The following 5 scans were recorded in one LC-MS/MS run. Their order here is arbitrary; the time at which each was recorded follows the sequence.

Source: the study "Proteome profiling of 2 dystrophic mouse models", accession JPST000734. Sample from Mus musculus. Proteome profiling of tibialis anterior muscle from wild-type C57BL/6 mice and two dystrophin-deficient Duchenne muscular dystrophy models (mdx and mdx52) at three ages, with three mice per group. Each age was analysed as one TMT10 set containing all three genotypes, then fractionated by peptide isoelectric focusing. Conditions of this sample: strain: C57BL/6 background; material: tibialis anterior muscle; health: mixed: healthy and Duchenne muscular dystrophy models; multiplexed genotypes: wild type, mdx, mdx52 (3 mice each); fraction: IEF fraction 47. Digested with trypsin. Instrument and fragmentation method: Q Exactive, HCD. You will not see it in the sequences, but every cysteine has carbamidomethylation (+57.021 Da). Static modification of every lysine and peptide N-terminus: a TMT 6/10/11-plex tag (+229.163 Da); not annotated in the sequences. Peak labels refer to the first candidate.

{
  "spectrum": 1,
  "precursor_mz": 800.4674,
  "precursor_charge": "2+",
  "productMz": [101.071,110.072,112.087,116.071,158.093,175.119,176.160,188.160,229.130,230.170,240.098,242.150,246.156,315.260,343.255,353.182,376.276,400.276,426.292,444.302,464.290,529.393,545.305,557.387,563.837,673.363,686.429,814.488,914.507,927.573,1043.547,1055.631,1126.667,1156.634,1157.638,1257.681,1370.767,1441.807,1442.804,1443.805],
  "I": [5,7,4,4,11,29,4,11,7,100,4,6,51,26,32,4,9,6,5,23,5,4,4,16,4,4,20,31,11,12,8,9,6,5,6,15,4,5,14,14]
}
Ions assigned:
y1 +R: 175.119
y2 +A: 246.156
y5 +AVE: 545.305
y6 +Q: 673.363
y8 +QL: 914.507
y9 +E: 1043.547
y10 +L: 1156.634
y11 +T: 1257.681
b1 +L: 343.255
b2 +T: 444.302
b3 +L: 557.387
b4 +E: 686.429
b5 +Q: 814.488
b6 +L: 927.573
b7 +Q: 1055.631
b8 +A: 1126.667
y1-NH3: 158.093
y2-NH3: 229.130
b2-H2O: 426.292
a1: 315.260
a3: 529.393
internal QL: 242.150
Imm-Q: 101.071
Imm-R-NH3: 112.087
whole tag: 230.170
y10 iso1: 1157.638
Sequence: LTLEQLQAVEAR [99%]
RT: 50.1 min

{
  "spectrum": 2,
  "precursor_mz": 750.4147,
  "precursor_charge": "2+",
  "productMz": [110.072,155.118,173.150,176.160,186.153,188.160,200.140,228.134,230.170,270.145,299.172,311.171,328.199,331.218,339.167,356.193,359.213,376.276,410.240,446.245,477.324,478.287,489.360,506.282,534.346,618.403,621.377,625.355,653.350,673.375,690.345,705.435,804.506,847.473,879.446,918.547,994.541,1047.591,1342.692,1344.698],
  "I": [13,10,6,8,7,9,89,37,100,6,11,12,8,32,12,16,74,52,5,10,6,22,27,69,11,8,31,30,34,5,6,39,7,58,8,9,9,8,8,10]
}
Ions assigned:
y1 +K: 376.276
y2 +T: 477.324
y3 +G: 534.346
y4 +S: 621.377
y6 +PE: 847.473
y7 +F: 994.541
b1 +E: 359.213
b2 +F: 506.282
b3 +F: 653.350
b5 +PE: 879.446
a1: 331.218
a2: 478.287
a3: 625.355
whole tag: 230.170
Sequence: EFFPESGTK [99%]
RT: 41.9 min

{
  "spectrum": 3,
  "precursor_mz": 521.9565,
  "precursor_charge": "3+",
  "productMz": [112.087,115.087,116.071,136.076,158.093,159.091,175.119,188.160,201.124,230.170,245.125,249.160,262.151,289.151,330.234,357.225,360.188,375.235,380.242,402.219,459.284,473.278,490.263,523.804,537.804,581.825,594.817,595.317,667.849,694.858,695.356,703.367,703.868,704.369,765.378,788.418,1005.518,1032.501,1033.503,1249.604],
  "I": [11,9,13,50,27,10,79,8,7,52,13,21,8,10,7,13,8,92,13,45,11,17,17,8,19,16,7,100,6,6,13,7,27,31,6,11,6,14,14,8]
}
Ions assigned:
y1 +R: 175.119
y2 +S: 262.151
y3 +L: 375.235
y4 +D: 490.263
y7(2+) +KWE: 581.825
b2 +GD: 402.219
b3(2+) +K: 380.242
b4(2+) +W: 473.278
b5(2+) +E: 537.804
b6(2+) +D: 595.317
y1-NH3: 158.093
y2-NH3: 245.125
y3-H2O: 357.225
internal LS: 201.124
internal DKWE: 788.418
Imm-R-NH3: 112.087
Imm-W: 159.091
whole tag: 230.170
Sequence: GDKWEDLSR [99%]
RT: 32.5 min

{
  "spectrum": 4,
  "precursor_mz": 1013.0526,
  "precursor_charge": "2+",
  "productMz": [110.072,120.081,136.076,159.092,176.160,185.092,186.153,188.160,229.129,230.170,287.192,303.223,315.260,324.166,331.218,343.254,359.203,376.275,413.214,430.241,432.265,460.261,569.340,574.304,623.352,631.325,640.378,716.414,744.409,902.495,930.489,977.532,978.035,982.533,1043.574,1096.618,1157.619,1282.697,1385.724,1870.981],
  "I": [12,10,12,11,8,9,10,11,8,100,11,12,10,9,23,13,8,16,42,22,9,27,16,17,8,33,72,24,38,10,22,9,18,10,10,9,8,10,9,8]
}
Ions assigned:
y4: 430.241
y6 +PL: 640.378
y9 +NVE: 982.533
b1 +T: 331.218
b2 +E: 460.261
b3 +N: 574.304
b4 +G: 631.325
b5 +L: 744.409
b6 +W: 930.489
b7 +L: 1043.574
b8 +N: 1157.619
b10 +VE: 1385.724
y2-NH3: 229.129
y4-NH3: 413.214
y6-NH3: 623.352
a1: 303.223
a2: 432.265
a5: 716.414
a6: 902.495
internal PS: 185.092
Imm-W: 159.092
whole tag: 230.170
Sequence: TENGLWLNVEPLPSRA [99%]
RT: 54.0 min

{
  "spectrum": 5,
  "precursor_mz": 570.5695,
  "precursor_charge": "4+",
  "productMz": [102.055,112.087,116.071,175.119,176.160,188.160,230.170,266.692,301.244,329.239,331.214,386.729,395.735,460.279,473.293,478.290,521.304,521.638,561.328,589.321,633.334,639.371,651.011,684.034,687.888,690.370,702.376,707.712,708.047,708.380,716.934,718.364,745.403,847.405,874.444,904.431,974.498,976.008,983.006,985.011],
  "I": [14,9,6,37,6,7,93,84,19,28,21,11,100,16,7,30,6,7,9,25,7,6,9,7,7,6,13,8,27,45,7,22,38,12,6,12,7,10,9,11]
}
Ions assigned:
y1 +R: 175.119
y2(2+) +K: 266.692
y3(2+) +E: 331.214
y4(2+) +E: 395.735
y8(2+): 716.934
y8(3+): 478.290
y9(3+) +E: 521.304
y12(2+) +MEE: 976.008
y12(3+): 651.011
b1 +V: 329.239
b2 +M: 460.279
b3 +E: 589.321
b4 +E: 718.364
b5 +E: 847.405
b6 +G: 904.431
b8(2+) +LK: 687.888
b9(2+) +D: 745.403
b11(2+) +EE: 874.444
y4-H2O(2+): 386.729
a1: 301.244
a3: 561.328
a4: 690.370
internal KD: 473.293
Imm-E: 102.055
Imm-R-NH3: 112.087
whole tag: 230.170
y9(3+) iso1: 521.638
Sequence: VMEEEGLKDEEKR [99%]
RT: 29.5 min